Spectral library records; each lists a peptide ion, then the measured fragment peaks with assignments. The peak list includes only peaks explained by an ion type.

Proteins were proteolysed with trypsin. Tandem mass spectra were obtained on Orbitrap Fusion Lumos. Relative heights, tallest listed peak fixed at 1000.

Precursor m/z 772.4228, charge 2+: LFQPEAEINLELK
233.1650 <273> [a2] 260.1964 <73> [y2] 261.1592 <184> [b2] 298.1402 <69> [int PEA] 427.1835 <106> [int PEAE] 616.3673 <195> [y5]
654.3127 <61> [int PEAEIN] 729.4520 <103> [y6] 858.4879 <82> [y7] 929.5250 <170> [y8] 1155.6254 <1000> [b10] 1265.6714 <238> [y11-H2O]
Posterior probability: 0.99